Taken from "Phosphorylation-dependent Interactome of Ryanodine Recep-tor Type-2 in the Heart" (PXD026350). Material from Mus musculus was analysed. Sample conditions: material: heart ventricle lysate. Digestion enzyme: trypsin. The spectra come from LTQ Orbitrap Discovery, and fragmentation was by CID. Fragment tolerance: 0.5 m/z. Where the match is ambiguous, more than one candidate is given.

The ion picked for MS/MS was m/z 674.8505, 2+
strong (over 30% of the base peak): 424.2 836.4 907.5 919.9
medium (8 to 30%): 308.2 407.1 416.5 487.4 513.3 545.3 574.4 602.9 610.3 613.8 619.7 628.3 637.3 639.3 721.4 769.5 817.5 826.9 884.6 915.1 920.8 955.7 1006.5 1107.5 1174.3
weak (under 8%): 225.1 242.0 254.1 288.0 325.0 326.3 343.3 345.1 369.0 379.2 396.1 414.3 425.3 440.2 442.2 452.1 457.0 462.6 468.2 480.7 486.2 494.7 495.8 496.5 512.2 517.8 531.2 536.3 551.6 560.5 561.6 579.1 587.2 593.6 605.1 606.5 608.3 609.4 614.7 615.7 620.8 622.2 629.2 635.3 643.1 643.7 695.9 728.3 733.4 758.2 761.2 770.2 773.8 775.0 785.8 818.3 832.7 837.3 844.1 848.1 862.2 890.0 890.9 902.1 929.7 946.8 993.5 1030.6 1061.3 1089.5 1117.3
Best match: [+57.0215]-SPTVADFSAQIR
Assignment confidence: 85%
Next best: something else (15%)
Modifications: carbamidomethylation on the N-terminus; Formula: C58H93N17O20; Error: +6.1 ppm; Explained intensity: 41%; Bond coverage: 8 of 11; Organism: Mus musculus; Residues the ladder does not order: A9-R12
Ions assigned: {"424.2": "b4-H2O", "425.3": "b4-H2O+i", "442.2": "b4", "487.4": "y4", "513.3": "b5", "545.3": "y10-H2O^2", "574.4": "y5", "602.9": "y11^2", "610.3": "b6-H2O", "628.3": "b6", "629.2": "b6+i", "721.4": "y6", "836.4": "y7", "837.3": "y7+i", "907.5": "y8", "1006.5": "y9", "1107.5": "y10"}